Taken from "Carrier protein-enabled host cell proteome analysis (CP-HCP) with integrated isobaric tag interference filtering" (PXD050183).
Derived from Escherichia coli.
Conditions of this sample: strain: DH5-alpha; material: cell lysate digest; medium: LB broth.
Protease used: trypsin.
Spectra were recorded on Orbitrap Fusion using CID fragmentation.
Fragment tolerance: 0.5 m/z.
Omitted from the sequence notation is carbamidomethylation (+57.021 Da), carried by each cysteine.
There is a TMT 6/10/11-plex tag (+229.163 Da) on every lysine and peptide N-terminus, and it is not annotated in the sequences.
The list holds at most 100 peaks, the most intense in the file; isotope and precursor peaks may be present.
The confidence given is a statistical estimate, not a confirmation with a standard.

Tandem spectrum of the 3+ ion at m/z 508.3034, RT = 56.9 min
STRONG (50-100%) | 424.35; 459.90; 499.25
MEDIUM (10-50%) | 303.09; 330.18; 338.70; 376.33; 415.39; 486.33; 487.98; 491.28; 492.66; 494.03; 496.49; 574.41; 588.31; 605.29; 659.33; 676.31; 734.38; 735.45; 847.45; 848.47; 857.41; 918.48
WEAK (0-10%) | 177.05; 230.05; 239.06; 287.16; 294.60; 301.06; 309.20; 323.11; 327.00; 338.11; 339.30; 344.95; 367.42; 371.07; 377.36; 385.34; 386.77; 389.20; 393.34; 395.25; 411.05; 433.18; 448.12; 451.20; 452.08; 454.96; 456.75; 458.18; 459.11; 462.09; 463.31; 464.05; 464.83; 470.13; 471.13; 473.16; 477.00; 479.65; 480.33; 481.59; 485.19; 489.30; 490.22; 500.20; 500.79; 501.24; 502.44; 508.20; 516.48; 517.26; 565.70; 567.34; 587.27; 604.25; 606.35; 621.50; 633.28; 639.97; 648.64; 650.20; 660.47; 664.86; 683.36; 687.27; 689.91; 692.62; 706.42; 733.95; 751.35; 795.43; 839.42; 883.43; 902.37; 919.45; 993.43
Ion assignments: 376.33 y1, 491.28 y2, 605.29 y3, 303.09 y3^2+, 676.31 y4, 338.70 y4^2+, 734.38 b4, 847.45 b5, 424.35 b5^2+, 918.48 b6, 459.90 b6^2+, 574.41 b8^2+, 587.27 y3-H2O, 588.31 y3-NH3, 659.33 y4-NH3, 415.39 b5-H2O^2+, 330.18 y4-NH3^2+ or y4-H2O^2+, 377.36 y1 iso1, 606.35 y3 iso1, 660.47 y4-NH3 iso1, 735.45 b4 iso1, 848.47 b5 iso1, 919.45 b6 iso1
Potential peptides: {"YLDLIANDK": "99%"}
Modifications: only the fixed ones
Chemical formula: C64[13C]8H117N13[15N]2O20
Share of listed intensity explained: 57%
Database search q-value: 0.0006
Observed mass: 1521.888 Da
Order not fixed by the main ion series: Y1-L4